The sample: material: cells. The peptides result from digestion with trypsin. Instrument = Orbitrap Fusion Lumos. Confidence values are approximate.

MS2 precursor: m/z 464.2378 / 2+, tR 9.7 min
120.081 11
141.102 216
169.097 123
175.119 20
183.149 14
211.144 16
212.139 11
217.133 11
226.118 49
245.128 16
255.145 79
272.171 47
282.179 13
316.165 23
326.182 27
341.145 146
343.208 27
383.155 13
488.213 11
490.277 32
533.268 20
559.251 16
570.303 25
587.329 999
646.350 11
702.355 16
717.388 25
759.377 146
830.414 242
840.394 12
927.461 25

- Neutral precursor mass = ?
  926.461 Da, found by subtracting 1.00728 from the m/z and multiplying the difference by 2.

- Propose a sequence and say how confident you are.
    QPDPFAPR (0.98)

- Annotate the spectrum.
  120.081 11 immonium F
141.102 216 int AP-CO
169.097 123 int AP
175.119 20 y1
183.149 14 ?
211.144 16 ?
212.139 11 ?
217.133 11 int PF-CO
226.118 49 b2
245.128 16 int PF
255.145 79 y2-NH3
272.171 47 y2
282.179 13 ?
316.165 23 int PFA
326.182 27 y3-NH3
341.145 146 b3
343.208 27 y3
383.155 13 ?
488.213 11 ?
490.277 32 y4
533.268 20 ?
559.251 16 ?
570.303 25 y5-NH3
587.329 999 y5
646.350 11 ?
702.355 16 y6
717.388 25 ?
759.377 146 ?
830.414 242 ?
840.394 12 ?
927.461 25 precursor

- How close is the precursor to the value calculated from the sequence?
  By calculation the m/z is 464.2378, which means an error of 0.0 ppm.